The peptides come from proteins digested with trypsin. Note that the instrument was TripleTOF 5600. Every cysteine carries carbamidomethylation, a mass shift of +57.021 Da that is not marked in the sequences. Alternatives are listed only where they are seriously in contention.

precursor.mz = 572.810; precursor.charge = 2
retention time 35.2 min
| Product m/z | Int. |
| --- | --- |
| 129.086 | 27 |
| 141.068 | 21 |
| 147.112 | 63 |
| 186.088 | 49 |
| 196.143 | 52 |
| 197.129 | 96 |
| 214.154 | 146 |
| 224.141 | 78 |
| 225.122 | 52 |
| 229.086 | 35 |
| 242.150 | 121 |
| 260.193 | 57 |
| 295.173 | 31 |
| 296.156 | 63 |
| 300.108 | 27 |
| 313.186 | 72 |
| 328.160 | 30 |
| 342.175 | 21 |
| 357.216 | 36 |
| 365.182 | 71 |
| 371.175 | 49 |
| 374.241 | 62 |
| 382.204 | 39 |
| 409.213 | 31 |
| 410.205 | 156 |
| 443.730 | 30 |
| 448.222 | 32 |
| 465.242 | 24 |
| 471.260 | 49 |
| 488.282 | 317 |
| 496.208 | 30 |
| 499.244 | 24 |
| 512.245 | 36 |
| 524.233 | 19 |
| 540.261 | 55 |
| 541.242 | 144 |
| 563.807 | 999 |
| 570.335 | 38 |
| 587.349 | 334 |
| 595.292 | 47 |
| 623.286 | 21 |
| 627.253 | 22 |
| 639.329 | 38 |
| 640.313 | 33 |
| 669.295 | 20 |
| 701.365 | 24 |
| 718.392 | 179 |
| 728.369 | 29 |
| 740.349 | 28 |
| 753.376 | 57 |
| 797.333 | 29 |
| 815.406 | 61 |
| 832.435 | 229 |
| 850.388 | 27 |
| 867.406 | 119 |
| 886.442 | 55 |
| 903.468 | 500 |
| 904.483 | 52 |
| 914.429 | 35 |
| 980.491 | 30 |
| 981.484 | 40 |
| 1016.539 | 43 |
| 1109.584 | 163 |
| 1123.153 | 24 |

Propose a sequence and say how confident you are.
QLANMVNNLK - 0.99

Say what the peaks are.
[(147.112, "y1+"), (260.193, "y2+"), (374.241, "y3+"), (488.282, "y4+"), (587.349, "y5+"), (718.392, "y6+"), (832.435, "y7+"), (903.468, "y8+"), (1016.539, "y9+"), (242.150, "b2+"), (313.186, "b3+"), (357.216, "y3-NH3+"), (471.260, "y4-NH3+"), (701.365, "y6-NH3+"), (815.406, "y7-NH3+"), (886.442, "y8-NH3+"), (443.730, "y8-NH3++"), (224.141, "b2-H2O+"), (225.122, "b2-NH3+"), (295.173, "b3-H2O+"), (296.156, "b3-NH3+"), (409.213, "b4-H2O+"), (410.205, "b4-NH3+"), (540.261, "b5-H2O+"), (541.242, "b5-NH3+"), (639.329, "b6-H2O+"), (640.313, "b6-NH3+"), (753.376, "b7-H2O+"), (867.406, "b8-H2O+"), (980.491, "b9-H2O+"), (981.484, "b9-NH3+"), (214.154, "a2+"), (563.807, "parent-H2O++"), (186.088, "internal AN"), (328.160, "internal VNN"), (342.175, "internal NNL")]